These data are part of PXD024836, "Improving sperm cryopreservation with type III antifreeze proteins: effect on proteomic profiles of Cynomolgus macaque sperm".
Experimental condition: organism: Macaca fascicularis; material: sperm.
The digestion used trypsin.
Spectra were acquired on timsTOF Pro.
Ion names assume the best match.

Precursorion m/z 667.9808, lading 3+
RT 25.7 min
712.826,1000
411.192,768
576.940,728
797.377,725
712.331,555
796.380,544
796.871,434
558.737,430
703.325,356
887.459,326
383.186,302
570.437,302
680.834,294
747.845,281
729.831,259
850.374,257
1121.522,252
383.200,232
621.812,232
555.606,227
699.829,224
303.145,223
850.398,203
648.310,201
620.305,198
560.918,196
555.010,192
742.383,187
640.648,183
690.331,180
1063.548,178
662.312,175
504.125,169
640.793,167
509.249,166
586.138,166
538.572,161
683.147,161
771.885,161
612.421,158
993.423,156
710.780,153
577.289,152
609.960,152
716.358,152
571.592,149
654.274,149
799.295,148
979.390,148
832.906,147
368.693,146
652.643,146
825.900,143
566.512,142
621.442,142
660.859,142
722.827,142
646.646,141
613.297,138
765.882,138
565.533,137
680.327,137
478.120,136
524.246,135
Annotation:
y2 +HF	303.15
y7	850.37
y9^2 +HE	558.74
y12^2 +PPL	712.33
y13^2 +A	747.85
y14^2 +P	796.38
y15^3 +H	576.94
y16^3 +V	609.96
b4	411.19
b12^2	620.31
b16^2	850.40
y12-CH4SO^2	680.33
y12-H2O^2	703.33
a4	383.20
parent-CH4SO^3	646.65
parent-NH3^3	662.31
Leading candidate: SSVHPAPPLHESM[Oxidation]ALEHF 0.90
Modifications: oxidation on M13; Molecular formula: C89H132N24O27S; Precursor mass error: -10.4 ppm; Bond coverage: 9 of 17; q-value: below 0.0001; Order taken from the database: P7-L9, H10-E11, M13-E16, H17-F18